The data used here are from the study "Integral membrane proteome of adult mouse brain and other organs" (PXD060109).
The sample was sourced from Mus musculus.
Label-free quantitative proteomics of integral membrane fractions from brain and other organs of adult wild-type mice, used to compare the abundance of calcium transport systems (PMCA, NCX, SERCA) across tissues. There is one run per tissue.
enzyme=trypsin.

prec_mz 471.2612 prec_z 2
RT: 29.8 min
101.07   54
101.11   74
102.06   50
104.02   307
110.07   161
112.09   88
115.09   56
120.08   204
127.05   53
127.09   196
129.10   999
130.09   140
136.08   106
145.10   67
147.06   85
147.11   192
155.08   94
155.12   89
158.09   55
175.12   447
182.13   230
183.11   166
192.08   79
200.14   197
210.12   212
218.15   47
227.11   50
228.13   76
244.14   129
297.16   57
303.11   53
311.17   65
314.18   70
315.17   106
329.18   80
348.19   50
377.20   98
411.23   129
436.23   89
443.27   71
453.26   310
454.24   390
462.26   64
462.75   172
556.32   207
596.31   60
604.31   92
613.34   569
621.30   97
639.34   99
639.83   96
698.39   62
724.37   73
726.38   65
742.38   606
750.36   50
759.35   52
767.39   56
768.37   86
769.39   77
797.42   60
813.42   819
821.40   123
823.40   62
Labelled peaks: 175.12 is y1; 556.32 is y5; 613.34 is y6; 742.38 is y7; 813.42 is y8; 200.14 is b2; 329.18 is b3; 158.09 is y1-NH3; 596.31 is y6-NH3; 724.37 is y7-H2O; 182.13 is b2-H2O; 183.11 is b2-NH3; 311.17 is b3-H2O; 101.11 is a1; 462.26 is parent-H2O^2; 462.75 is parent-NH3^2; 127.09 is internal GP-CO; 155.08 is internal GP; 228.13 is internal LN; 102.06 is imm. E; 112.09 is imm. R-NH3
Proposed sequence: KAEGPGLNR
Conf.: confident, 99%
Calculated monoisotopic mass: 940.5090 Da; Mass error: -1.3 ppm; Bonds covered: 5 of 8; Measured neutral mass: 940.508 Da; Order not fixed by the main ion series: P5-N8